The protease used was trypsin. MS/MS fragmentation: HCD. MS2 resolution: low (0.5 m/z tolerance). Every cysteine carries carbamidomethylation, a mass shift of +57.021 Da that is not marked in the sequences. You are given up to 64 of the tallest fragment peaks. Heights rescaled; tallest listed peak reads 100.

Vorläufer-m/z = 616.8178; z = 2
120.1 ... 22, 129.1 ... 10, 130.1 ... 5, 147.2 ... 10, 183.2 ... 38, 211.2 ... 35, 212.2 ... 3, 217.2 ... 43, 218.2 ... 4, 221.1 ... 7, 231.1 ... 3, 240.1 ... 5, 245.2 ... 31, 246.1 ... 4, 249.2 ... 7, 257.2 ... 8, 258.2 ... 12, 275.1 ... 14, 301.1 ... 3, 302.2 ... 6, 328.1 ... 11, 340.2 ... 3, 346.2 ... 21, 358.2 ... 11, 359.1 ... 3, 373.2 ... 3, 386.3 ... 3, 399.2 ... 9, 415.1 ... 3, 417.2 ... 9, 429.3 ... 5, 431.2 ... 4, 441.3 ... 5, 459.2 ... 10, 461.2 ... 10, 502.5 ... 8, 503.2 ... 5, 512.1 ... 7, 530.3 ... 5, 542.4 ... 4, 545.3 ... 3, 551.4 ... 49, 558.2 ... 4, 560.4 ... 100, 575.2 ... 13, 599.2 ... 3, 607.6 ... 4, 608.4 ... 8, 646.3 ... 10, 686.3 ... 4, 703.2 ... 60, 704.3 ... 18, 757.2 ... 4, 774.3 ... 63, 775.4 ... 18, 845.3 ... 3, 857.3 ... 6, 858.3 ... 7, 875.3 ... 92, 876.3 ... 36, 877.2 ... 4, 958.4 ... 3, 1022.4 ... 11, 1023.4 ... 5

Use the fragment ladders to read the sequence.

Charge 2+ and m/z 616.8178 put the neutral mass of the precursor at 1231.621 Da.

Take water plus a proton (19.018) as the start and read the y series from the C-terminus:
y1 147.2: +128.2 = K/Q
y2 275.1: +127.9 = K/Q
y ion 461.2: +186.1 = a gap that fits W, or A + D, or E + G, or S + V (order open)
y ion 575.2: +114.0 = N
y ion 646.3: +71.1 = A
y ion 703.2: +56.9 = G
y ion 774.3: +71.1 = A
y ion 875.3: +101.0 = T
y ion 1022.4: +147.1 = F
MH+ exceeds the last y ion by 210.2, corresponding to a gap that fits L/I + P (order open)

b series, N-terminal residue first, counted from a proton (1.007):
b2 211.2: +210.2 = a gap that fits L/I + P (order open)
b3 358.2: +147.0 = F
b4 459.2: +101.0 = T
b5 530.3: +71.1 = A
b ion 958.4: +428.1 = residues not identified by this step
Interval from the last b ion to the full peptide (MH+ less H2O): 256.2 = possibly K/Q + K/Q

Together the steps give (210.2 Da)FTAGAN(186.1 Da)(K/Q)(K/Q), with each open stretch written as its mass.

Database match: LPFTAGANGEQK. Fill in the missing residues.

210.2: LP, 210.137 by calculation
186.1: GE, 186.064 by calculation
Its calculated mass is 1231.620 Da, and the precursor gives 1231.621.

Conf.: 0.99
Fragment annotation:
mz,ion
147.2,y1
275.1,y2
461.2,y4
575.2,y5
646.3,y6
703.2,y7
774.3,y8
875.3,y9
1022.4,y10
560.4,y11²⁺
211.2,b2
358.2,b3
459.2,b4
530.3,b5
958.4,b10
129.1,y1-H2O
257.2,y2-H2O
258.2,y2-NH3
558.2,y5-NH3
686.3,y7-NH3
757.2,y8-NH3
857.3,y9-H2O
858.3,y9-NH3
340.2,b3-H2O
441.3,b4-H2O
183.2,a2
431.2,a4
120.1,Imm-F
359.1,b3 iso1
704.3,y7 iso1
775.4,y8 iso1
876.3,y9 iso1
1023.4,y10 iso1